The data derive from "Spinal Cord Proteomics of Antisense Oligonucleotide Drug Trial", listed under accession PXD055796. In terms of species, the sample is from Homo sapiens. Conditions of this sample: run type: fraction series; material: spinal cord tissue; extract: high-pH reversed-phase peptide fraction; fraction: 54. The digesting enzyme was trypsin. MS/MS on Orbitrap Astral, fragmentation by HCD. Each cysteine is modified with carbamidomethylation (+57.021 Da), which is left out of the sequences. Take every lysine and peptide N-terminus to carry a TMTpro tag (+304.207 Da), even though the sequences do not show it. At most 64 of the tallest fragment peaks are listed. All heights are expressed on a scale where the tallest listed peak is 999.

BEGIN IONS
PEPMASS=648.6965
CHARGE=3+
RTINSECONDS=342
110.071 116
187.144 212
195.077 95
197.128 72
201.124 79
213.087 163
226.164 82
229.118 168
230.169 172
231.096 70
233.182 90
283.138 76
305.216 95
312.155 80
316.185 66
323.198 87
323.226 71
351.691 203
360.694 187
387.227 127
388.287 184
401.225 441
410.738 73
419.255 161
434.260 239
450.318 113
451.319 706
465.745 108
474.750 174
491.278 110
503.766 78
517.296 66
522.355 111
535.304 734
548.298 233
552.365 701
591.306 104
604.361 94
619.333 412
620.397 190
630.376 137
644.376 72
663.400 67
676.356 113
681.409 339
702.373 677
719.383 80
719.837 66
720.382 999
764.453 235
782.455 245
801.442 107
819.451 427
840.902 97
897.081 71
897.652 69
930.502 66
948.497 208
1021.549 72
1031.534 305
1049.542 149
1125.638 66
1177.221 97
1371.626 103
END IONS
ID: NEATVETLTETK
Estimated probability: 99%
PTMs: only the fixed ones; Formula: C71[13C]14H144N16[15N]4O30; Precursor mass error: -1.6 ppm; Intensity explained: 56%; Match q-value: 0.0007; Taxon: Homo sapiens; Residues whose order the peaks leave open: none
Annotation: 201.12 -> internal-TV; 213.09 -> internal-ET-18; 226.16 -> y1^2; 229.12 -> internal-VE; 231.10 -> internal-ET; 305.22 -> tag ion; 316.19 -> internal-TLT; 419.26 -> b1; 451.32 -> y1; 548.30 -> b2; 552.37 -> y2; 619.33 -> b3; 663.40 -> y3-18; 681.41 -> y3; 702.37 -> b4-18; 720.38 -> b4; 764.45 -> y4-18; 782.46 -> y4; 801.44 -> b5-18; 819.45 -> b5; 948.50 -> b6; 1021.55 -> a7; 1031.53 -> b7-18; 1049.54 -> b7; 1125.64 -> y7